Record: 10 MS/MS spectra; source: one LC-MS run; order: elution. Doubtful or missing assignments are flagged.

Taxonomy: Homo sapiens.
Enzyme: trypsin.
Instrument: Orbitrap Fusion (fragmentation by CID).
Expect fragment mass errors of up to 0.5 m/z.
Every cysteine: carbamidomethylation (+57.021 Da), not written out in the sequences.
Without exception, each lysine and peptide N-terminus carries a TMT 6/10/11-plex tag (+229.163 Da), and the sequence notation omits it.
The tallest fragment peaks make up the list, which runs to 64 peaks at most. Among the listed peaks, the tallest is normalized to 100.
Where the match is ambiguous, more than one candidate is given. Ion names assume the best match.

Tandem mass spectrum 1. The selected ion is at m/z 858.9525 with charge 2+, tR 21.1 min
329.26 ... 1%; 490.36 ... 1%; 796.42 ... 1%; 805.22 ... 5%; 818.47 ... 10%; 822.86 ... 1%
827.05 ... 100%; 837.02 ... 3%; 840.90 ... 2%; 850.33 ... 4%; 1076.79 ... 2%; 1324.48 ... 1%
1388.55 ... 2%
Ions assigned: y2 = 490.36 | b1 = 329.26 | a6 = 818.47
Possible sequences:
- VTSTNNM[Oxidation]AYNK | 0.60
- anything else | 0.40

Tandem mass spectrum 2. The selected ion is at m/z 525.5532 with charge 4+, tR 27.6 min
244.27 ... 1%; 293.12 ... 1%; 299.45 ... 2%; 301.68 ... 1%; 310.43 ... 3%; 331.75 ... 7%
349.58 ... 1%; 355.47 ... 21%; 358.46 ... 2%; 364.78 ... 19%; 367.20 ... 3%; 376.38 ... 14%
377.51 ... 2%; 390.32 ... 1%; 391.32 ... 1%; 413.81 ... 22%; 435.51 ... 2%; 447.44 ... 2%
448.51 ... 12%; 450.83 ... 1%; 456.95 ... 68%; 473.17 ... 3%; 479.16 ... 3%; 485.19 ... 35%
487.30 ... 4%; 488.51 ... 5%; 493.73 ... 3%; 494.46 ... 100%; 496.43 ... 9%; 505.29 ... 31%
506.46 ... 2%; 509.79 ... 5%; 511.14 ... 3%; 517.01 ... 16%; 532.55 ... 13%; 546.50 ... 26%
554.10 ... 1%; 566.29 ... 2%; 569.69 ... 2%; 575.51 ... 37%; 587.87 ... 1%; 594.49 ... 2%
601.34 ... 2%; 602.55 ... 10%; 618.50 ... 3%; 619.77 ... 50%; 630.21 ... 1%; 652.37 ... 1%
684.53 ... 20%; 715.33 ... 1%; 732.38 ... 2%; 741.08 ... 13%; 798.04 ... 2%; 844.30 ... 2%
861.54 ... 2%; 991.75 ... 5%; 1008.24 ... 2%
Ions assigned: y1 = 376.38 | y2 = 505.29 | y3^2 = 310.43 | b4^2 = 448.51 | b6^2 = 546.50 | b6^3 = 364.78 | b7^3 = 413.81 | b8^2 = 684.53 | b8^3 = 456.95 | b9^2 = 741.08 | b9^3 = 494.46 | b10^2 = 798.04 | b10^3 = 532.55 | b11^3 = 575.51 | y2-H2O = 487.30 | y3-NH3 or y8^2 = 602.55 | b7^2 or y3 = 619.77 | y1 iso1 = 377.51 | y2 iso1 = 506.46
Possible sequences:
- HGKNPVM[Oxidation]ELNEK | 0.99
Intensity explained: 74%
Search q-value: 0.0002
Protein match: Interleukin enhancer-binding factor 3 (ILF3, Q12906)
Location: 524-535
Residues whose order the peaks leave open: H1-N4, P5-V6

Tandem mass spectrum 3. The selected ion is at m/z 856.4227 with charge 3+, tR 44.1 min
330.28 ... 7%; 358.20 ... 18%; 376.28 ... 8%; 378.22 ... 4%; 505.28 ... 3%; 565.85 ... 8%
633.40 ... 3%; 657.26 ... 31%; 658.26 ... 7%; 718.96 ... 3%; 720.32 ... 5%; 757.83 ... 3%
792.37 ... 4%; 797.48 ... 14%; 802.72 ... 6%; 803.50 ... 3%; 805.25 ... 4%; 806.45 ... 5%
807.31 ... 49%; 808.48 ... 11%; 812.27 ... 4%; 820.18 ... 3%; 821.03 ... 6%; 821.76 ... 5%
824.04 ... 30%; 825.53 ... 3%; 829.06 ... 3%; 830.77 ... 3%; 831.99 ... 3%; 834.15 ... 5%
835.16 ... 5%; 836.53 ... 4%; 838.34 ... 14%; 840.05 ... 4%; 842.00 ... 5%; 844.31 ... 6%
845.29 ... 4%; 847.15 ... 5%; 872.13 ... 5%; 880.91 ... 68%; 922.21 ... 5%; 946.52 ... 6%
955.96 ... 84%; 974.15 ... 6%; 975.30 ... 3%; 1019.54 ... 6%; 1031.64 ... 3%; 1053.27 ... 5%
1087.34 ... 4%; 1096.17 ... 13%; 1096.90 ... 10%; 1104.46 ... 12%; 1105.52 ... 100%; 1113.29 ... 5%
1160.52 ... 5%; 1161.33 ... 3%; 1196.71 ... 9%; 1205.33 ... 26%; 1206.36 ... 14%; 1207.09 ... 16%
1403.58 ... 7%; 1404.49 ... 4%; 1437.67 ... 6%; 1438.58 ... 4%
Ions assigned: y1 = 376.28 | y2 = 505.28 | y3 = 633.40 | y4 = 720.32 | y5 = 807.31 | y11 = 1437.67 | y12^2 = 797.48 | y15^2 = 955.96 | y18^2 = 1105.52 | b1 = 358.20 | b4 = 657.26 | b8^2 = 565.85 | b12^2 = 757.83 | b14^2 = 880.91 | a1 = 330.28 | b4 iso1 = 658.26 | y5 iso1 = 808.48 | y11 iso1 = 1438.58
Possible sequences:
- QPSDGMERPSSLMDSSQEK | 0.99
Intensity explained: 58%
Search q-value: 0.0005
Protein match: Regulation of nuclear pre-mRNA domain-containing protein 2 (RPRD2, Q5VT52)
Location: 802-820
Residues whose order the peaks leave open: P2-D4, G5-E7, P9-L12, M13-D14

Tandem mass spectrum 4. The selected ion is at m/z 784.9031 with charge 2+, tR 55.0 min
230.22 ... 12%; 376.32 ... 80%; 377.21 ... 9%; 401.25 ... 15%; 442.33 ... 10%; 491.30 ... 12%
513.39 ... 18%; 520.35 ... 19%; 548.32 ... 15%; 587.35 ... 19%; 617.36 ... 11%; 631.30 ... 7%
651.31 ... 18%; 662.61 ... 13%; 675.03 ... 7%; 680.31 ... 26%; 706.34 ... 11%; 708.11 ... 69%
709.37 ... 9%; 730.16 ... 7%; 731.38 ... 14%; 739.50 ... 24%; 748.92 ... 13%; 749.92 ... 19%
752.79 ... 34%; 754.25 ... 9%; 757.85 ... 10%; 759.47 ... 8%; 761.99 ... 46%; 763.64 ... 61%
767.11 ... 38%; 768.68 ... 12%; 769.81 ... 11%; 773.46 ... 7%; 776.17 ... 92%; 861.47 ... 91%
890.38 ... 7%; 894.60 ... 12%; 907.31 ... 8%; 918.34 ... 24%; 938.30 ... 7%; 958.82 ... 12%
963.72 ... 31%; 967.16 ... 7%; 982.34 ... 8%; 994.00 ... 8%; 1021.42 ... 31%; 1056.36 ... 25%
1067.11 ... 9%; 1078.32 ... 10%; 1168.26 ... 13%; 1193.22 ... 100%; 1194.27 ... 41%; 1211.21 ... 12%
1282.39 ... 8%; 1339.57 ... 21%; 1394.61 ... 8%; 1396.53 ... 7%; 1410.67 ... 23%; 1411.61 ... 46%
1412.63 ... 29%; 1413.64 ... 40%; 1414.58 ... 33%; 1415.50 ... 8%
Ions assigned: y1 = 376.32 | y2 = 491.30 | y3 = 651.31 | y5 = 861.47 | y6 = 1021.42 | y7 = 1168.26 | y8 = 1282.39 | b2 = 401.25 | b3 = 548.32 | b4 = 708.11 | b6 = 918.34 | b7 = 1078.32 | b8 = 1193.22 | a3 = 520.35 | a6 = 890.38 | p-H2O^2 = 776.17 | y1 iso1 = 377.21 | b8 iso1 = 1194.27
Possible sequences:
- GNFCPLCDK | 0.99
Intensity explained: 45%
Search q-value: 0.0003
Protein match: Histone-lysine N-methyltransferase 2A (KMT2A, Q03164)
Location: 1566-1574
Residues whose order the peaks leave open: P5-L6

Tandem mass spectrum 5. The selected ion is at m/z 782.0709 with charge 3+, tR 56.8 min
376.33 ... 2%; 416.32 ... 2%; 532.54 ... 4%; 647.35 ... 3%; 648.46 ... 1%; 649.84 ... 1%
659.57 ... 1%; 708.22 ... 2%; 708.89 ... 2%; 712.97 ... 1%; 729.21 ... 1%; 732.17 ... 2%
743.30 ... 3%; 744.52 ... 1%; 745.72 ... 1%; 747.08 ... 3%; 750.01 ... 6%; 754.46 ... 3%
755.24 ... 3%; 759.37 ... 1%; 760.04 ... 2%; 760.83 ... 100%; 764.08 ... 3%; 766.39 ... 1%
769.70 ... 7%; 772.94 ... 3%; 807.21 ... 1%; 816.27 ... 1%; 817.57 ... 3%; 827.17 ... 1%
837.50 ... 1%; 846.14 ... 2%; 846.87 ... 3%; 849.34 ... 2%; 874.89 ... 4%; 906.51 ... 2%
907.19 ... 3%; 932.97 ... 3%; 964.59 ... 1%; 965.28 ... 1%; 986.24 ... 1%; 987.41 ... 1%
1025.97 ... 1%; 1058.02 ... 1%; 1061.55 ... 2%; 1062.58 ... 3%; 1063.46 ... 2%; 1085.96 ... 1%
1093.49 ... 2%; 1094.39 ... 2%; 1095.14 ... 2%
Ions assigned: y1 = 376.33 | y3 = 532.54 | y10^2 = 769.70 | b12^2 = 907.19 | y10-H2O^2 or y10-NH3^2 = 760.83
Possible sequences:
- ADM[Oxidation]EDLMSSKDDVGK | 0.98
Intensity explained: 55%
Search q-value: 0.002
Protein match: Myosin-10 (MYH10, P35580)
Location: 1511-1525
Residues whose order the peaks leave open: A1-D5, L6-D12, V13-G14

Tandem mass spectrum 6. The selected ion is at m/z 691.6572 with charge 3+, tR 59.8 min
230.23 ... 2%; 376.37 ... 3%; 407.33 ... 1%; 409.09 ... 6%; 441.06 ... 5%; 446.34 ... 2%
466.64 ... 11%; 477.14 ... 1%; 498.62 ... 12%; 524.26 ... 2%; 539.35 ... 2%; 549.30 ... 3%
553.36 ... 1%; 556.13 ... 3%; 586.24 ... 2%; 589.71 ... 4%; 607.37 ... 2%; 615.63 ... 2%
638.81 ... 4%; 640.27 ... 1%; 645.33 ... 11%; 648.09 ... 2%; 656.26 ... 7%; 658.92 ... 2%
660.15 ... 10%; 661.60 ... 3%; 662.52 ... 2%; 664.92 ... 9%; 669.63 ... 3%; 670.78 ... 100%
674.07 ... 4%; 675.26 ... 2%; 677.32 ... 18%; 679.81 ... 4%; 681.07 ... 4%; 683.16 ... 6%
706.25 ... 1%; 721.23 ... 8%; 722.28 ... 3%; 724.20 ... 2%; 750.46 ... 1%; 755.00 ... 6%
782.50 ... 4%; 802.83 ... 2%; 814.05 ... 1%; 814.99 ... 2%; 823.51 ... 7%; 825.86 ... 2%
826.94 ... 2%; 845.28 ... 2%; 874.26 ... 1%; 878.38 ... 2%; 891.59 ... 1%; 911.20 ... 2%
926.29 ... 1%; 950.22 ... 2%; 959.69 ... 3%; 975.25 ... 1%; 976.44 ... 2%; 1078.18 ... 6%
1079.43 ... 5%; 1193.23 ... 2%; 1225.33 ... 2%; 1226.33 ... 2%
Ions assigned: y6 = 724.20 | y7^2 = 441.06 | y8^2 = 498.62 | y11^2 = 677.32 | b2 = 446.34 | b4 = 721.23 | b14^2 = 950.22 | b4 iso1 = 722.28
Possible sequences:
- TDCDIEDDRLAAM[Oxidation]FR | 0.90
Intensity explained: 16%
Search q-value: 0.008
Protein match: Acetyl-CoA carboxylase 1 (ACACA, Q13085)
Location: 1295-1309
Residues whose order the peaks leave open: T1-D2, C3-D4, I5-D7, L10-F14

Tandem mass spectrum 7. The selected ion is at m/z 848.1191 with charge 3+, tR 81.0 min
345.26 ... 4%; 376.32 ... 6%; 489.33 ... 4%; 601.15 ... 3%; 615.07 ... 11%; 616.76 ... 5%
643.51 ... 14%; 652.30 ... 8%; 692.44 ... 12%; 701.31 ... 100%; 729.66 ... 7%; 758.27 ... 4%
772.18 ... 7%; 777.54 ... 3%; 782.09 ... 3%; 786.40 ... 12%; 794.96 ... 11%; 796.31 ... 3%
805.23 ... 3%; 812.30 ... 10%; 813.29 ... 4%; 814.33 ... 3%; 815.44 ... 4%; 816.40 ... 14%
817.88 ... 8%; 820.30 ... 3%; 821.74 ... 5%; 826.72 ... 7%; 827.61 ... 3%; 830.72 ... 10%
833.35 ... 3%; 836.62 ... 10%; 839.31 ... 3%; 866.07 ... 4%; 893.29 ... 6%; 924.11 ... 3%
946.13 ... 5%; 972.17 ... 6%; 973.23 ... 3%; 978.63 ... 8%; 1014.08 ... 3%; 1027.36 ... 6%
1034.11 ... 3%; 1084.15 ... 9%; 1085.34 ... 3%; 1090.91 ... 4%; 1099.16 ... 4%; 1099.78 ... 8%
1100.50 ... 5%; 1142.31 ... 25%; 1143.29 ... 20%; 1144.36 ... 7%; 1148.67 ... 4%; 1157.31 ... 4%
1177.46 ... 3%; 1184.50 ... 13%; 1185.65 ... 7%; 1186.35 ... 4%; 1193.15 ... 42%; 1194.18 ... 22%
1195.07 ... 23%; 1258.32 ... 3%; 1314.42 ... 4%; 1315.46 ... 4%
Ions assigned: y1 = 376.32 | y2 = 489.33 | y3 = 652.30 | y4 = 812.30 | y7 = 1142.31 | y9 = 1314.42 | y10^2 = 836.62 | y13^2 = 978.63 | y15^2 = 1099.78 | b1 = 345.26 | b5 = 758.27 | b7^2 = 615.07 | b8^2 = 643.51 | b9^2 = 701.31 | b11^2 = 786.40 | b12^2 = 866.07 | b14^2 = 1027.36 | b15^2 = 1084.15 | y4 iso1 = 813.29 | y7 iso1 = 1143.29
Possible sequences:
- DNQGNLKGDGLCCYLK | 0.99
Intensity explained: 47%
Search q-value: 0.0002
Protein match: 17S U2 SnRNP complex component HTATSF1 (HTATSF1, O43719)
Location: 175-190
Residues whose order the peaks leave open: N2-Q3, G4-N5, G10-L11

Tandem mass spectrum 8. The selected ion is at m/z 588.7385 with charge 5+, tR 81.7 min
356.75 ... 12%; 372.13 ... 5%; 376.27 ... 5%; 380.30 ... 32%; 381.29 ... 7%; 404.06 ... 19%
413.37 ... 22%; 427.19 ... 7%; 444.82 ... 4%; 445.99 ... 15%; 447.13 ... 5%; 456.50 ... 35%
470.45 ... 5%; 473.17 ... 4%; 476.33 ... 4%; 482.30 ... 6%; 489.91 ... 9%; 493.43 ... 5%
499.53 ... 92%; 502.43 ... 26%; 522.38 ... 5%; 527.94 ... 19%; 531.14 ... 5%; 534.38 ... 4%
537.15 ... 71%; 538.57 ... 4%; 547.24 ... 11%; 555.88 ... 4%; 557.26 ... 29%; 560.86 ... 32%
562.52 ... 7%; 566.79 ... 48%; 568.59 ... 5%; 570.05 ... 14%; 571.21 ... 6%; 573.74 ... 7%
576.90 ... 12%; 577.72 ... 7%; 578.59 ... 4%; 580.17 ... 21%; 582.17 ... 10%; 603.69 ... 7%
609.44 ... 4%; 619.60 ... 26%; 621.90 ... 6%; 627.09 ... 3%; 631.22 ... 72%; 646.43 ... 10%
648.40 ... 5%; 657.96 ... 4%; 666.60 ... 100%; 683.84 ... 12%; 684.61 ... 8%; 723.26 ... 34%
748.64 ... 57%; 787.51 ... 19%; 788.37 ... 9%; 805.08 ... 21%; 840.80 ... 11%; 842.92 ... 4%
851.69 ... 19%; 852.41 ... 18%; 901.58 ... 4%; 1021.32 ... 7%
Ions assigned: y5^2 = 445.99 | y6^2 = 502.43 | y9^2 = 666.60 | y10^2 = 723.26 | y11^2 = 787.51 | y13^2 = 901.58 | b6^2 = 570.05 | b7^2 = 619.60 | b8^2 = 683.84 | b9^2 = 748.64 | b9^3 = 499.53 | b10^2 = 805.08 | b10^3 = 537.15 | b11^2 = 840.80 | b11^3 = 560.86 | b13^3 = 646.43 | b3 or y12^2 = 852.41
Possible sequences:
- QKHSQAVEELAEQLEQTKR | 0.99
Intensity explained: 51%
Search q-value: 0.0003
Protein match: Myosin-9 (MYH9, P35579)
Location: 1192-1210
Residues whose order the peaks leave open: Q1-A6, E12-Q13, E15-R19

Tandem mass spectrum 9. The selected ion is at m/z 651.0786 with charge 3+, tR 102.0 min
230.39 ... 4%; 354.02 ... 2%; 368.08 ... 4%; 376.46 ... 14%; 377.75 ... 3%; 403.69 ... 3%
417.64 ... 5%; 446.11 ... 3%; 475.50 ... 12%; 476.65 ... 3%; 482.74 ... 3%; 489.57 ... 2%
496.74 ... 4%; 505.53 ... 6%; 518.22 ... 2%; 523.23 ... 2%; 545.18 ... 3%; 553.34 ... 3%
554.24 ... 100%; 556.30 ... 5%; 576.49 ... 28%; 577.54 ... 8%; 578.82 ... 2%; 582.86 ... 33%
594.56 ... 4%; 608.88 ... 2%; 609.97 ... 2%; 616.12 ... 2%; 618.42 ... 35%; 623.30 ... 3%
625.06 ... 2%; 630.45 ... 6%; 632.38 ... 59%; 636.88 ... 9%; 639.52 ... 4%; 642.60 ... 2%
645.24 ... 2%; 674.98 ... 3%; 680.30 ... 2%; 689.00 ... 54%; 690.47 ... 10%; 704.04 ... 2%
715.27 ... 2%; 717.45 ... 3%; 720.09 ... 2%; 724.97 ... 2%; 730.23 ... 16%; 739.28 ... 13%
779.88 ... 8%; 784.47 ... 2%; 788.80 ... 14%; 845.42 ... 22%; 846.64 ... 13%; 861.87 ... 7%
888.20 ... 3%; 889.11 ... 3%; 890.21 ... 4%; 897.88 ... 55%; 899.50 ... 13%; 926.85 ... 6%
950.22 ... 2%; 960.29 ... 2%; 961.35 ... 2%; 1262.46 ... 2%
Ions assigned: y1 = 376.46 | y2 = 475.50 | y3 = 576.49 | y6 = 845.42 | b2^2 = 368.08 | b3^2 = 417.64 | b4^2 = 446.11 | b6^2 = 554.24 | b10^2 = 739.28 | b10-H2O^2 = 730.23 | b11^2 or y5 = 788.80 | y2 iso1 = 476.65 | y3 iso1 = 577.54
Possible sequences:
- FKVGTDGVITVK | 0.99
Intensity explained: 37%
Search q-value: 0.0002
Protein match: Cadherin-1 (CDH1, P12830)
Location: 75-86
Residues whose order the peaks leave open: F1-K2, T5-D6, G7-I9

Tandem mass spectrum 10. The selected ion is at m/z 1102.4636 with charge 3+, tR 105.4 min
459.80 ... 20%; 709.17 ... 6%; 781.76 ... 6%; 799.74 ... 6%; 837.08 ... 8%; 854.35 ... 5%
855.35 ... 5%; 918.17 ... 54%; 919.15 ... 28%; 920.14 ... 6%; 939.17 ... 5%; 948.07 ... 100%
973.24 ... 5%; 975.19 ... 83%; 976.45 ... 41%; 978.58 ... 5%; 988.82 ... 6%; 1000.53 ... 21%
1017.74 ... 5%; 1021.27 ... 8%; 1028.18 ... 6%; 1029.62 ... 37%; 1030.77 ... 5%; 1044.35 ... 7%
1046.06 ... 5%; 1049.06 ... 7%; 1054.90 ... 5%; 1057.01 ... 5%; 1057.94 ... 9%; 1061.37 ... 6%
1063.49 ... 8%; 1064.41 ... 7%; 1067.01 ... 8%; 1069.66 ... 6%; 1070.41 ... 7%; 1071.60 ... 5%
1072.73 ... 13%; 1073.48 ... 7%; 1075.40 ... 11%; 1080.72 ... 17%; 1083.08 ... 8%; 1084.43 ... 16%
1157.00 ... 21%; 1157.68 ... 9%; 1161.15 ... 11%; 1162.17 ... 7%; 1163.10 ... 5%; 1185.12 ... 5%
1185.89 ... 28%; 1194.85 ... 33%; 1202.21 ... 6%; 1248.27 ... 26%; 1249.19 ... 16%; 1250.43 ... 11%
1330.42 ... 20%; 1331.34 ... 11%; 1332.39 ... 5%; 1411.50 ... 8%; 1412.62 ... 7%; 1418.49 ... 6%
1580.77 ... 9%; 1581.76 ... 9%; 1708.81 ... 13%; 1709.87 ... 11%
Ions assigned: y7 = 918.17 | y7^2 = 459.80 | y8 = 975.19 | y9 = 1161.15 | y10 = 1248.27 | y11 = 1411.50 | b5 = 837.08 | b8 = 1202.21 | b9 = 1330.42 | b12 = 1708.81 | b13^2 = 948.07 | b14^2 = 1029.62 | b15^2 = 1072.73 | b17^2 = 1194.85 | b16-H2O^2 = 1157.00 | b17-H2O^2 or b17-NH3^2 = 1185.89 | y7 iso1 = 919.15 | y9 iso1 = 1162.17 | y10 iso1 = 1249.19 | b9 iso1 = 1331.34 | y11 iso1 = 1412.62 | b12 iso1 = 1709.87
Possible sequences:
- ACESCYTTQSYQWYSWGPPNM[Oxidation]QCR | 0.90
Intensity explained: 62%
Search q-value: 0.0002
Protein match: Metastasis-associated protein MTA1 (MTA1, Q13330)
Location: 392-415
Residues whose order the peaks leave open: A1-C5, Y6-T8, S10-Q12, P18-R24